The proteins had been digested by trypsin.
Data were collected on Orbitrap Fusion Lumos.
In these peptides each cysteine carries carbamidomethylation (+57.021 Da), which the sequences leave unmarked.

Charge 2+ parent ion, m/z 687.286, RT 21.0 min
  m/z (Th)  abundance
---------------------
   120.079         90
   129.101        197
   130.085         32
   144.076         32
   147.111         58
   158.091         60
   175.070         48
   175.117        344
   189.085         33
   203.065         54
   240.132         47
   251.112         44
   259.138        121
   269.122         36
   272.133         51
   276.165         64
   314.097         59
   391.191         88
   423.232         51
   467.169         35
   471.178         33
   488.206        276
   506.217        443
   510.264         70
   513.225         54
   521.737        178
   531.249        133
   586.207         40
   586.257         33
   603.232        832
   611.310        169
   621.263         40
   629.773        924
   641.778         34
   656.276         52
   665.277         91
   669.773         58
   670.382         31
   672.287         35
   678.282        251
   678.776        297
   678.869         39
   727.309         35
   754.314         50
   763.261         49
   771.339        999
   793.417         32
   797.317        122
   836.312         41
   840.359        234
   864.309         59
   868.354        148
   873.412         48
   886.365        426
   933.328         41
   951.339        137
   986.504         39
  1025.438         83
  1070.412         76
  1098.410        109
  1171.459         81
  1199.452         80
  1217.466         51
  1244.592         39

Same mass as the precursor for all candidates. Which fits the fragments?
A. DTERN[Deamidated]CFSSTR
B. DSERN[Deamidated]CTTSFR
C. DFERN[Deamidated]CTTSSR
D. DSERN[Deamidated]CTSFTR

Result: D, DSERN[Deamidated]CTSFTR.

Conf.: near certain
What each peak is: y6 771.339, y10^2 629.773, b5 603.232, y7 886.365, y1 175.117, parent-NH3^2 678.776, b4 488.206, parent-H2O^2 678.282, y8^2 521.737, y5 611.310, y7-H2O 868.354, b8 951.339, y2-NH3 259.138, b9 1098.410, immonium F 120.079, y8-NH3 1025.438, a10 1171.459, b10 1199.452, a9 1070.412, y4 510.264, y2 276.165, y1-NH3 158.091, b3-H2O 314.097, b7 864.309, y8-NH3^2 513.225, b2 203.065, internal RN[Deamidated] 272.133, y3 423.232, y6-NH3 754.314, b6 763.261, a2 175.070, a7 836.312, b8-H2O 933.328, y10-NH3^2 621.263, b5-NH3 586.207, b8-H2O^2 467.169, internal TS 189.085, y9^2 586.257, b4-NH3 471.178